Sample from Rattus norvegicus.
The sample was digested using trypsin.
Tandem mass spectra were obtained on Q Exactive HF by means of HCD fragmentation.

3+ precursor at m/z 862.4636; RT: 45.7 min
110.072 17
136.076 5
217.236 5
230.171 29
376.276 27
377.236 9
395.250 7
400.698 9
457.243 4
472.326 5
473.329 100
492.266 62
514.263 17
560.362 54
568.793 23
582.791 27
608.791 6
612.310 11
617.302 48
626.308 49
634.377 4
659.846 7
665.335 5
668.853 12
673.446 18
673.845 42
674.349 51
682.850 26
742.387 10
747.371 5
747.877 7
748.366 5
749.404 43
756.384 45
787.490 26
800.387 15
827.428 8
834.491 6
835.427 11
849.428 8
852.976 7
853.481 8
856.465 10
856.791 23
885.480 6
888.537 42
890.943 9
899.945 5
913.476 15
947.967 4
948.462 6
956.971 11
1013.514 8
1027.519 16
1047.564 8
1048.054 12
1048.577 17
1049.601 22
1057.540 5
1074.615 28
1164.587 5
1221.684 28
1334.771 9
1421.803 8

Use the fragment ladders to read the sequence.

Taking the precursor at m/z 862.4636 with its charge of 3+, we get a neutral mass of 2584.369 Da.

Reading the y ions from the C-terminus, with water plus a proton (19.018) as the start:
y1 376.276: +357.258 = K(+229.16)
y2 473.329: +97.053 = P
y3 560.362: +87.033 = S
y4 673.446: +113.084 = L/I
y5 787.490: +114.044 = N
y6 888.537: +101.047 = T
y7 1074.615: +186.078 = W
y8 1221.684: +147.069 = F
y9 1334.771: +113.087 = L/I
y10 1421.803: +87.032 = S
Beyond the last y ion, up to the whole peptide (MH+): 1163.57 = a gap that this step does not resolve

Start at 1.007 (a proton) and follow the b series from the N-terminus:
b1 377.236: +376.229 = F with the terminal +229.16
b2 492.266: +115.030 = perhaps D
b? 800.387: +308.121 = a gap that this step does not resolve
b? 913.476: +113.089 = L/I
b? 1027.519: +114.043 = N
b? 1164.587: +137.068 = H

Putting the steps together: [TMT6plex]-F[gap 115.030][gap 308.121]LNHSLFWTNLSPK[TMT6plex]. This is not a full sequence. Each L may be isoleucine.

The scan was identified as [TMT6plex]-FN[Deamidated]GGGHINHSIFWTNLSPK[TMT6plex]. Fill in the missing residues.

- N[Deamidated]: calculated 115.027, observed 115.030
- GGGH: calculated 308.123, observed 308.121
The whole peptide comes to 2584.359 Da, against 2584.369 measured.

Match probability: 99%
Fragment annotation: 376.276 is y1; 473.329 is y2; 560.362 is y3; 673.446 is y4; 787.490 is y5; 888.537 is y6; 1074.615 is y7; 1221.684 is y8; 1334.771 is y9; 1421.803 is y10; 1047.564 is y17++; 377.236 is b1; 492.266 is b2; 800.387 is b6; 400.698 is b6++; 913.476 is b7; 457.243 is b7++; 1027.519 is b8; 514.263 is b8++; 1164.587 is b9; 582.791 is b9++; 626.308 is b10++; 682.850 is b11++; 756.384 is b12++; 849.428 is b13++; 899.945 is b14++; 956.971 is b15++; 1013.514 is b16++; 617.302 is b10-H2O++; 673.845 is b11-H2O++; 747.877 is b12-NH3++; 890.943 is b14-H2O++; 947.967 is b15-H2O++; 948.462 is b15-NH3++; 885.480 is a7; 856.465 is parent-H2O+++; 856.791 is parent-NH3+++; 110.072 is Imm-H; 230.171 is tag ion; 674.349 is b11-H2O++ M+1